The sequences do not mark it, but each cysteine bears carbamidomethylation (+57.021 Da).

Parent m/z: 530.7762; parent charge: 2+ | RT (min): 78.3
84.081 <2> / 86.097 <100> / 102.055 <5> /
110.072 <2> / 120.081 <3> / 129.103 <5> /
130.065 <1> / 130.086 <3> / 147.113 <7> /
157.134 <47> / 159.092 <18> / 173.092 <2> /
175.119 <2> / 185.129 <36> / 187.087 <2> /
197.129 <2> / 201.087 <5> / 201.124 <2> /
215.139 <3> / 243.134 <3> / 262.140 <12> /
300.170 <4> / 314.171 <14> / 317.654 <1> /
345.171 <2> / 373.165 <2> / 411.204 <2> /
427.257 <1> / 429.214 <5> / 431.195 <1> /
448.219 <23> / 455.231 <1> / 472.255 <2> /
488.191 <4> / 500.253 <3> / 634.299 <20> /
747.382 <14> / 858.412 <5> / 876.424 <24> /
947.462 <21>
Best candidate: LAELWWDK, 99%
Share of listed intensity explained: 96%; Backbone bonds with an ion: 7 of 7; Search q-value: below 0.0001; From protein: Ubiquinone biosynthesis O-methyltransferase (ubiG, A0ABX6END4); Protein positions: 23-30
Explained peaks:
86.097	imm(L/I)
157.134	a2
185.129	b2
876.424	y6
448.219	y3
947.462	y7
634.299	y4
159.092	imm(W)
747.382	y5
314.171	b3
262.140	y2
147.113	y1
429.214	int. ELW
858.412	y6-18
201.087	int. AE
102.055	imm(E)
129.103	y1-18
300.170	int. LW
488.191	int. WWD
130.086	y1-17
215.139	int. EL-28
500.253	int. AELW
243.134	int. EL
84.081	imm(K-17)
373.165	int. WW
411.204	int. ELW-18
173.092	int. AE-28
345.171	int. WW-28
431.195	y3-17
317.654	y4^2+
427.257	b4

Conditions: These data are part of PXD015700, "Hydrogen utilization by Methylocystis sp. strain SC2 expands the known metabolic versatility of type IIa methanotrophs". Species: Methylocystis hydrogenophila. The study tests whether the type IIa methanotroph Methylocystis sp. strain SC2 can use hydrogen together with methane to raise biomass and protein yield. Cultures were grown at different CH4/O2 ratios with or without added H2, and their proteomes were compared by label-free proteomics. Recorded for this sample: strain: SC2; material: cells. Peptides were produced with trypsin as the protease. The instrument was Q Exactive.